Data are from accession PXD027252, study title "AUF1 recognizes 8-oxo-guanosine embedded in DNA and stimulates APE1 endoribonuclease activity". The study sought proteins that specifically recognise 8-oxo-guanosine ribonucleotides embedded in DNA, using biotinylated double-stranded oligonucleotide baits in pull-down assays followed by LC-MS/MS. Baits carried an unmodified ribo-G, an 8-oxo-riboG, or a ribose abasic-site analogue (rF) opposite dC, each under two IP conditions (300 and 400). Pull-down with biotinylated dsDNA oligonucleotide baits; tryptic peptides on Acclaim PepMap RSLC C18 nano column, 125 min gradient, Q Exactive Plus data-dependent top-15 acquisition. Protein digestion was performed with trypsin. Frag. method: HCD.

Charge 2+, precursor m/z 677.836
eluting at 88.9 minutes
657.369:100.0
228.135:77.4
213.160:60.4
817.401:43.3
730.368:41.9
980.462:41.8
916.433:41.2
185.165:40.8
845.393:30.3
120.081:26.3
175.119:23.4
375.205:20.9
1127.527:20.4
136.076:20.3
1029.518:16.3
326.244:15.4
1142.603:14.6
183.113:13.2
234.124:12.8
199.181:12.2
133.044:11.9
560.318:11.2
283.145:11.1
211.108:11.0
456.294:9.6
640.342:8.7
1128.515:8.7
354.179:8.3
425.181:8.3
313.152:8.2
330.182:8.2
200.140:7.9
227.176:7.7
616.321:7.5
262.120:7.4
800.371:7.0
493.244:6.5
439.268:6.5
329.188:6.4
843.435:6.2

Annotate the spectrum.
mz,ion
175.119,y1
560.318,y6
657.369,y7
329.188,y7++
817.401,y8
980.462,y9
1127.527,y10
228.135,b2
375.205,b3
640.342,y7-NH3
800.371,y8-NH3
211.108,b2-NH3
200.140,a2
234.124,internal-NF-CO
262.120,internal-NF
313.152,internal-PGSA
425.181,internal-NFY
120.081,imm. F
133.044,imm. C(cam)
136.076,imm. Y

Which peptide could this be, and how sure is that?
INFYC[+57.0215]PGSALGR (confidence 0.99)

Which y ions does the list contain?
y1, y6, y7, y8, y9 and y10.

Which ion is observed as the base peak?
m/z 657.369 is assigned as y7, that is, the last 7 residues (PGSALGR), charge 1+.

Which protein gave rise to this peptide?
FACT complex subunit SPT16 (SUPT16H, Q9Y5B9), residues 570 to 581.